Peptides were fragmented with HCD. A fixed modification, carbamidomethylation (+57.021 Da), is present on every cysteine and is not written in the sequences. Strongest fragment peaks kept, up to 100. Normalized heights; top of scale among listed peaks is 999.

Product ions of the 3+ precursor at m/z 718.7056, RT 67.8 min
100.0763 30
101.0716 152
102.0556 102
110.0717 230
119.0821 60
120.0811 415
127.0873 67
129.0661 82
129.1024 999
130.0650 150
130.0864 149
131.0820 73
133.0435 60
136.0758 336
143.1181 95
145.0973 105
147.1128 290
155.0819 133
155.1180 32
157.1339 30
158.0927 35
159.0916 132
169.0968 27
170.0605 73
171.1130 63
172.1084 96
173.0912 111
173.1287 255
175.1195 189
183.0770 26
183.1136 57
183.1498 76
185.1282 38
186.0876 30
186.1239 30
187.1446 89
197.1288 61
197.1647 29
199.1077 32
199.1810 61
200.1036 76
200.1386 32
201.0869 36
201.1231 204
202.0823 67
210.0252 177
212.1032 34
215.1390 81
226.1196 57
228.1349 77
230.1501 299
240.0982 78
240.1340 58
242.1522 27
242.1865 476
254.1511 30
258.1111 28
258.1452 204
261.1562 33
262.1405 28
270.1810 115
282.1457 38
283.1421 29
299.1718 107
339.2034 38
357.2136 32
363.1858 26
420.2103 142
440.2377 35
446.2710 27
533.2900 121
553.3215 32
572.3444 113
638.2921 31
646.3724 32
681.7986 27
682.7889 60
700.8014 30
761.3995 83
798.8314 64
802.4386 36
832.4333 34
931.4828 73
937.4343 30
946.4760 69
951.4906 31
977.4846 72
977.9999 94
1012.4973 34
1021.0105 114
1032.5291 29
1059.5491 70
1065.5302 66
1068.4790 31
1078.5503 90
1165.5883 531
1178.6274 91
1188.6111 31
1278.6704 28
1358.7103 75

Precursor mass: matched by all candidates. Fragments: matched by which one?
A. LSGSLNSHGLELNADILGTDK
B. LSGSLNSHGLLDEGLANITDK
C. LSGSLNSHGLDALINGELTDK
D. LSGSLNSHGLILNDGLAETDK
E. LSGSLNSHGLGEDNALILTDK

A, that is, LSGSLNSHGLELNADILGTDK.

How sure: secure
What each peak is: 129.1024 -> y1-H2O | 230.1501 -> a3 | 147.1128 -> y1 | 173.1287 -> a2 | 110.0717 -> imm. H | 258.1452 -> b3 | 201.1231 -> b2 | 130.0864 -> y1-NH3 | 420.2103 -> y4 | 533.2900 -> y5 | 1021.0105 -> y20^2 | 173.0912 -> y3-H2O^2 | 299.1718 -> internal LNA | 102.0556 -> imm. E | 761.3995 -> y7 | 1358.7103 -> y13 | 977.4846 -> y19^2 | 1059.5491 -> y10 | 946.4760 -> y9 | 240.1340 -> b3-H2O | 183.1136 -> b2-H2O | 1012.4973 -> y20-NH3^2 | 832.4333 -> y8 | 646.3724 -> y6 | 1188.6111 -> y11 | 262.1405 -> y2 | 363.1858 -> y3